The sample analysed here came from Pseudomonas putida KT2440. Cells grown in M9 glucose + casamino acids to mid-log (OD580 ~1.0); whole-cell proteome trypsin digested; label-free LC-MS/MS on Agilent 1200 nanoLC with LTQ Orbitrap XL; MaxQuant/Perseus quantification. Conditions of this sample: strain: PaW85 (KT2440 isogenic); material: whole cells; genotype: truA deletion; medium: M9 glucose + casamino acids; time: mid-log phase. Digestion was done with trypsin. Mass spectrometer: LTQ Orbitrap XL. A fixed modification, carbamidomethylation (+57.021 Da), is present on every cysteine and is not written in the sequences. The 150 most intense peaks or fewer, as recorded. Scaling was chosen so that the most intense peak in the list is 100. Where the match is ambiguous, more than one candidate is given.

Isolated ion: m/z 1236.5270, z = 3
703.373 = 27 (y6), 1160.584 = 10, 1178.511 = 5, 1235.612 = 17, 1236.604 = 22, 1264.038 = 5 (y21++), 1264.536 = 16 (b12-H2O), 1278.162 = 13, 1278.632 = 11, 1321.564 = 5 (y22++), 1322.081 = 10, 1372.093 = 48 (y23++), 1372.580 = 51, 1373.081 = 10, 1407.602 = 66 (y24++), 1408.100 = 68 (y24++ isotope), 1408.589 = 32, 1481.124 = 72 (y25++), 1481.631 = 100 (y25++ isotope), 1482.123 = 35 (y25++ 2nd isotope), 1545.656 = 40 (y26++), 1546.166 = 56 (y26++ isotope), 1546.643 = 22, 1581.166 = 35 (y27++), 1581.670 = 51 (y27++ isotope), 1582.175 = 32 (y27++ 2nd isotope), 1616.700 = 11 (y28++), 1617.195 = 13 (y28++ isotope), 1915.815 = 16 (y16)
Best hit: VDTCAAEFATDTAYLYSTYEEECEANPSTRDK [probable]
Chemical formula: C156H231N39O62S2 | Theoretical neutral mass: 3706.5563 Da | Error: +0.8 ppm | Matched intensity: 77% | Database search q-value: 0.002 | From protein: Carbamoyl phosphate synthase large chain (carB, Q88DU6) | Location: 529-560 | Residues whose order the peaks leave open: V1-C4, T12-Y16, S17-N26, P27-K32